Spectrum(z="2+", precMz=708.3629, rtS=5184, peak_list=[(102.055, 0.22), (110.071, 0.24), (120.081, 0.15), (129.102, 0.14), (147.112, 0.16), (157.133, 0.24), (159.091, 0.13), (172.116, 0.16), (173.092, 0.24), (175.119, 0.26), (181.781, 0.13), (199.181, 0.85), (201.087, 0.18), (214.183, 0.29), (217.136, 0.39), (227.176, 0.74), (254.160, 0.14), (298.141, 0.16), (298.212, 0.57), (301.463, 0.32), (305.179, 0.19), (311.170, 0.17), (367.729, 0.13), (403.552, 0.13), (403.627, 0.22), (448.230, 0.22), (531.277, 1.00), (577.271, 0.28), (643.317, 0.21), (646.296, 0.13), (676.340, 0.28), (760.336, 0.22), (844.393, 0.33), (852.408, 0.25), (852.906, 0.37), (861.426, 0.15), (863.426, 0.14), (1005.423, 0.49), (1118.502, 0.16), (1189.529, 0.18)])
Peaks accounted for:
ion	m/z
y5	531.277
a2	199.181
b2	227.176
b3	298.212
y9	1005.423
int. EA-CO	173.092
immonium E	102.055
y7	760.336
y12-NH3^2	643.317
y3	305.179
int. EA	201.087
y11	1189.529
y1	147.112
y10	1118.502
y1-H2O	129.102
y6	646.296
Proposed peptide: LIAINMNDPEASK, 0.99
Calculated monoisotopic mass: 1414.7126 Da
Share of listed intensity explained: 52%
Cleavages seen: 8 of 12
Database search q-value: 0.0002
Observed mass: 1414.711 Da
Residues the ladder does not order: N5-M6, P9-E10, A11-S12

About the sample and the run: Taxonomy: Sus scrofa domesticus. Enzyme used for proteolysis: trypsin. The peptide ions were fragmented by HCD; the mass spectrometer was Q Exactive HF.